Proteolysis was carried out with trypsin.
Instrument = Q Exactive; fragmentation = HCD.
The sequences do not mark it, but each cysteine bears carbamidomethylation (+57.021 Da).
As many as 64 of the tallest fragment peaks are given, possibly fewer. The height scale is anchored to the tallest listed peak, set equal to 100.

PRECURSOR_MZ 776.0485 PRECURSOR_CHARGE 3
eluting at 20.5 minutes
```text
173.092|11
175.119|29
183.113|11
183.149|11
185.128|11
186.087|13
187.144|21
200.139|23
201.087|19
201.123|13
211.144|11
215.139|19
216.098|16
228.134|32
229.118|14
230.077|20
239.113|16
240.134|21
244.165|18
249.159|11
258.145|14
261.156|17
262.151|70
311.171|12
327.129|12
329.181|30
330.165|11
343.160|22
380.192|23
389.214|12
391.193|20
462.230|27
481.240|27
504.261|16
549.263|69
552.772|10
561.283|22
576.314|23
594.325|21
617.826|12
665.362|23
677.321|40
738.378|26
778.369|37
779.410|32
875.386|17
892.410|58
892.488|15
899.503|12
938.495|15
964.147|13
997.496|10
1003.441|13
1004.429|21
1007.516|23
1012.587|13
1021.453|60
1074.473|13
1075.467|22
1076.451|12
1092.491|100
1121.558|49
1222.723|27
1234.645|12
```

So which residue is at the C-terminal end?
Arginine, R.

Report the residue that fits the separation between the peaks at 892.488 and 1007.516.
The gap amounts to 115.028; the matching residue is aspartate (D) at residue mass 115.027.

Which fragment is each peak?
175.119 = y1 | 262.151 = y2 | 391.193 = y3 | 462.230 = y4 | 549.263 = y5 | 677.321 = y6 | 778.369 = y7 | 892.410 = y8 | 1021.453 = y9 | 1092.491 = y10 | 380.192 = b3 | 481.240 = b4 | 594.325 = b5 | 665.362 = b6 | 779.410 = b7 | 892.488 = b8 | 1007.516 = b9 | 504.261 = b9^2 | 1121.558 = b10 | 561.283 = b10^2 | 1234.645 = b11 | 617.826 = b11^2 | 875.386 = y8-NH3 | 1003.441 = y9-H2O | 1004.429 = y9-NH3 | 1074.473 = y10-H2O | 1075.467 = y10-NH3 | 576.314 = b5-H2O | 552.772 = b10-NH3^2 | 215.139 = a2 | 173.092 = internal AE-CO | 185.128 = internal IA | 186.087 = internal AN | 200.139 = internal NL-CO | 201.087 = internal AE | 201.123 = internal LD-CO | 216.098 = internal NT | 228.134 = internal NL | 229.118 = internal LD | 230.077 = internal DN | 239.113 = internal HT | 343.160 = internal NLD

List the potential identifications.
LEHTIANLDNIAENTQSAESR, probability 99%

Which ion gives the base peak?
The identity of the m/z 1092.491 peak is y10: the last 10 residues (AENTQSAESR), charge 1+.

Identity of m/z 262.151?
The ion y2 gives the peak at m/z 262.151; it corresponds to the last 2 residues (SR), charge 1+.

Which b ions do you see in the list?
b3, b4, b5, b6, b7, b8, b9, b10 and b11.

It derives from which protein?
Flagellin (DWZ31_16840, A0A415TPC8, Roseburia intestinalis), residues 208 to 228 (not unique: other genes encoding it, 1).